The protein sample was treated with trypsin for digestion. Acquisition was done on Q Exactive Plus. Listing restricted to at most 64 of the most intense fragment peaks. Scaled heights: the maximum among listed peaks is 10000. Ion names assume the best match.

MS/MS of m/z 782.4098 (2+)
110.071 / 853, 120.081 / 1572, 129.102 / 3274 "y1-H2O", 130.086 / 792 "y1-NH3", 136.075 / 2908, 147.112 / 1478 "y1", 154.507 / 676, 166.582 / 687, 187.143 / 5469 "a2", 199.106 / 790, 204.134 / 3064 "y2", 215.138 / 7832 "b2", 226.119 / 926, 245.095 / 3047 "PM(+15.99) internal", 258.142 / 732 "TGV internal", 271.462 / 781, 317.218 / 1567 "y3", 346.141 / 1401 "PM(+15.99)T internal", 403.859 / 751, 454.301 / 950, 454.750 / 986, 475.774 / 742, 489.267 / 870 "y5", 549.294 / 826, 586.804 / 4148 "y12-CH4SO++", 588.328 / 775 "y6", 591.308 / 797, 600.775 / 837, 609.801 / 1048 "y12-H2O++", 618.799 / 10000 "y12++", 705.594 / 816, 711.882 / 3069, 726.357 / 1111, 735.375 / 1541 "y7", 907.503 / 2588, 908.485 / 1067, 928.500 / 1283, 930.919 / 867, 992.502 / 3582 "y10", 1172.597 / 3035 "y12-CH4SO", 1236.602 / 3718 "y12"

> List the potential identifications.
{"TLLPM(+15.99)TGVM(+15.99)VGDIGK": "almost certain, 99%"}

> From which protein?
Peroxisomal acyl-coenzyme A oxidase 3 (Acox3, Q9EPL9), residues 235 to 249.